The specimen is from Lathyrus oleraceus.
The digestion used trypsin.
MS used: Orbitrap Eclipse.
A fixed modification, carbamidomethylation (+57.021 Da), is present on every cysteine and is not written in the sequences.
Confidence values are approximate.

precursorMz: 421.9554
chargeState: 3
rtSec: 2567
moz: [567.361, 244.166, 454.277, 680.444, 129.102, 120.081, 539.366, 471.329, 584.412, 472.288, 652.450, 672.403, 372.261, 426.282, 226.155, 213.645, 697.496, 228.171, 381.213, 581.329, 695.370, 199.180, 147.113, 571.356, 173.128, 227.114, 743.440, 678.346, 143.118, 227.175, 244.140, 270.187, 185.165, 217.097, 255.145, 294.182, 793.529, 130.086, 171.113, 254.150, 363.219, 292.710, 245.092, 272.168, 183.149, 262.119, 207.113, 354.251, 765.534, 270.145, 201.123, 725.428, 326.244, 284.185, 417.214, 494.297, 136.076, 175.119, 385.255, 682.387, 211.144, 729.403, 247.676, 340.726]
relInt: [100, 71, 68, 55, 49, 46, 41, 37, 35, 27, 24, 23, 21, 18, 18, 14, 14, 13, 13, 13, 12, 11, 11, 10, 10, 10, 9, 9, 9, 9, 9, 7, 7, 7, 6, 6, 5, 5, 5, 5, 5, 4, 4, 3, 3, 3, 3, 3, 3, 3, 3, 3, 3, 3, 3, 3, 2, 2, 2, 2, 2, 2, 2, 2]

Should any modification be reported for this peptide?
None to report.

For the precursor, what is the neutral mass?
1262.844 Da; that is (m/z − 1.00728) times 3.

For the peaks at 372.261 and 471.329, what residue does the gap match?
For a gap of 99.068, the match is valine (V), with residue mass 99.068.

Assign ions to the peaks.
147.113 y(1) +K, 244.166 y(2) +P, 372.261 y(3) +K, 471.329 y(4) +V, 584.412 y(5) +I, 292.710 y(5)(2+), 697.496 y(6) +L, 244.140 b(2) +SR, 454.277 b(4) +PL, 567.361 b(5) +L, 284.185 b(5)(2+), 680.444 b(6) +L, 340.726 b(6)(2+), 793.529 b(7) +I, 129.102 y(1)-H2O, 130.086 y(1)-NH3, 226.155 y(2)-H2O, 354.251 y(3)-H2O, 227.114 b(2)-NH3, 426.282 a(4), 539.366 a(5), 652.450 a(6), 765.534 a(7), 183.149 internal PL-CO, 199.180 internal LL-CO, 211.144 internal PL, 227.175 internal LL, 228.171 internal VK, 326.244 internal LIV

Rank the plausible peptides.
SRPLLLIVKPK
Reliability: 99%
Further peaks fit a co-eluting peptide: VATVSLPR, charge 2, m/z 421.76; its peaks: 171.113 b(2), 175.119 y(1), 385.255 y(3), 472.288 y(4), 571.356 y(5), 672.403 y(6), 743.440 y(7)